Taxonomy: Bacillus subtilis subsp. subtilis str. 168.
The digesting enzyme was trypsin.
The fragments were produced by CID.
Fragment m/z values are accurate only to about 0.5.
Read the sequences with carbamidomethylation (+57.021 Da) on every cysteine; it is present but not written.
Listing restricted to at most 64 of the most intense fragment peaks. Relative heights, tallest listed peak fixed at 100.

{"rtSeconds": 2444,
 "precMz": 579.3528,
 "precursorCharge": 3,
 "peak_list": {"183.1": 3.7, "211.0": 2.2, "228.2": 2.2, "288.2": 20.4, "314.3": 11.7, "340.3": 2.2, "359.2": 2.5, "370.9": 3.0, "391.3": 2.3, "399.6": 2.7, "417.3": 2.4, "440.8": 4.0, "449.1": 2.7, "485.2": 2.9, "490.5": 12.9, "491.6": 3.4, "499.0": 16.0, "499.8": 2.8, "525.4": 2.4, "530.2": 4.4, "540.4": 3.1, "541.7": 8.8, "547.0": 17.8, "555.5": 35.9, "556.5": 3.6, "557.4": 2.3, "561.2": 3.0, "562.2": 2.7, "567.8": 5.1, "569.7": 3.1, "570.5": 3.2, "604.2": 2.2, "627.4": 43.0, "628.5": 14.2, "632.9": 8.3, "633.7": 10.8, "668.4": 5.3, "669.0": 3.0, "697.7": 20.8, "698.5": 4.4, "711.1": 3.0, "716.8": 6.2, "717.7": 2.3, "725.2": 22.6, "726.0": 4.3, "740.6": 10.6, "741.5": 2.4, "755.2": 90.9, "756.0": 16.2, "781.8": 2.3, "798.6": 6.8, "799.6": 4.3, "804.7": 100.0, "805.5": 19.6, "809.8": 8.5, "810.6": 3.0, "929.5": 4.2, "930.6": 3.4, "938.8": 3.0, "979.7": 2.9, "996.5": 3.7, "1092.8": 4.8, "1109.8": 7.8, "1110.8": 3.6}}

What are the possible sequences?
KVDELGRVVIPIELR
Probability correct: 0.99

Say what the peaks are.
- 288.2: y2
- 417.3: y3
- 627.4: y5
- 314.3: y5++
- 740.6: y6
- 938.8: y8
- 632.9: y11++
- 697.7: y12++
- 755.2: y13++
- 804.7: y14++
- 228.2: b2
- 798.6: b7
- 499.0: b9++
- 1109.8: b10
- 555.5: b10++
- 725.2: b13++
- 781.8: b14++
- 628.5: y5 13C
- 741.5: y6 13C
- 799.6: b7 13C
- 1110.8: b10 13C

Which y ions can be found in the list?
y2, y3, y5, y6, y8, y11, y12, y13 and y14.